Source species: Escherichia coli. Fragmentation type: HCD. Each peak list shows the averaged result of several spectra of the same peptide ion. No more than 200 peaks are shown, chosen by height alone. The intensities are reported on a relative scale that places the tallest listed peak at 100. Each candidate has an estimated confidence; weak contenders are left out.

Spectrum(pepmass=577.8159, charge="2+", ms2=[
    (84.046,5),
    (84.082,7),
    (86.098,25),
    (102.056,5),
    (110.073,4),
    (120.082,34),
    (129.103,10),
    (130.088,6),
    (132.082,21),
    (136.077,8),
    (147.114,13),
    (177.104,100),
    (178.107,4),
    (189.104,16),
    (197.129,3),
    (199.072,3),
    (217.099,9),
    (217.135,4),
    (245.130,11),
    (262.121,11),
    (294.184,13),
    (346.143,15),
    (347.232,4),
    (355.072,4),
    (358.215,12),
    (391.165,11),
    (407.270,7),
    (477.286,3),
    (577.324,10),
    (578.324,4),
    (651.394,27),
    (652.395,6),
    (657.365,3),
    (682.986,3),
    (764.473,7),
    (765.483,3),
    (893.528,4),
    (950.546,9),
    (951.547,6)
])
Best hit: [Carbamidomethyl]-FGELPFLFK
Confidence: very high
Molecular formula: C59H83N11O13
Cleavages seen: 7 of 8
Protein's organism: Escherichia coli
Order taken from the database: P5-F6
Fragment annotation: 177.104 -> a1, 120.082 -> F immonium, 651.394 -> y5, 86.098 -> L/I immonium, 294.184 -> y2, 147.114 -> y1, 358.215 -> int(LPF), 245.130 -> int(PF), 391.165 -> b3, 262.121 -> b2, 129.103 -> y1-H2O, 950.546 -> y8, 407.270 -> y3, 84.082 -> K-NH3 immonium, 764.473 -> y6, 652.395 -> y5 iso1, 130.088 -> y1-NH3, 951.547 -> y8 iso1, 84.046 -> E-H2O immonium, 102.056 -> E immonium, 217.135 -> int(PF-CO), 178.107 -> a1 iso1, 893.528 -> y7, 765.483 -> y6 iso1